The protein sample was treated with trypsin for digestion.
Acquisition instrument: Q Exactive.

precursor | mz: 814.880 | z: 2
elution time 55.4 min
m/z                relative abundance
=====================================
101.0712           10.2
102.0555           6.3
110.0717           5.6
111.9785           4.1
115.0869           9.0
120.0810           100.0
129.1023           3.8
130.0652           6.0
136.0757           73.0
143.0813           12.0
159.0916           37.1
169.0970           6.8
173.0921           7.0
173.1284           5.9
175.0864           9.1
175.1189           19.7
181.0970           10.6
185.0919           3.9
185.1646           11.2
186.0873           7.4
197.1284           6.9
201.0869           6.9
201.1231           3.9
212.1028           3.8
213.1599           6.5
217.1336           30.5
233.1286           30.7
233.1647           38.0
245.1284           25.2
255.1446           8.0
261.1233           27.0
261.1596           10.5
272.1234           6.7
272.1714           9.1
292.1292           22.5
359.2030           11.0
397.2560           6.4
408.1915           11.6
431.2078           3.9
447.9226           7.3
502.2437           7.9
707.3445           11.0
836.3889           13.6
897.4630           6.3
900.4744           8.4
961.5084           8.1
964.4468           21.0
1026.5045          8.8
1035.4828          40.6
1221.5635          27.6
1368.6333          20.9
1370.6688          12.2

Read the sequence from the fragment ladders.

Since the precursor at m/z 814.880 has charge 2+, its neutral mass is 1627.745 Da.

y ladder, read from the C-terminal end, beginning with water plus a proton (19.018):
y1 175.1189: +156.1011 = R
y2 272.1714: +97.0525 = P
y3 359.2030: +87.0316 = S
y 707.3445: +348.1415 = residues not identified by this step
y 836.3889: +129.0444 = E
y 964.4468: +128.0579 = Q
y 1035.4828: +71.0360 = A
y 1221.5635: +186.0807 = W
y 1368.6333: +147.0698 = F
Interval from the last y ion to the full peptide (MH+): 260.12 = a gap consistent with L/I + M(+15.99), or P + Y

From the N-terminus, the b series, with one proton (1.007) as its origin:
b2 261.1233: +260.1160 = a gap consistent with L/I + M(+15.99), or P + Y
b3 408.1915: +147.0682 = F

Reading, N- to C-terminus: {260.1160}FWAQE{348.1415}SPR (unresolved stretches are given as masses).

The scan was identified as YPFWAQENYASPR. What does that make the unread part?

- YP: calculated 260.116, observed 260.1160
- NYA: calculated 348.143, observed 348.1415
Whole peptide: calculated 1627.742 Da, measured 1627.745.

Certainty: 0.99
Marked peaks: 175.1189: y1, 272.1714: y2, 359.2030: y3, 707.3445: y6, 836.3889: y7, 964.4468: y8, 1035.4828: y9, 1221.5635: y10, 1368.6333: y11, 261.1233: b2, 408.1915: b3, 255.1446: y2-NH3, 233.1286: a2, 185.0919: int SP, 217.1336: int PF-CO, 245.1284: int PF, 431.2078: int PFW, 502.2437: int PFWA, 101.0712: imm(Q), 102.0555: imm(E), 120.0810: imm(F), 136.0757: imm(Y), 159.0916: imm(W)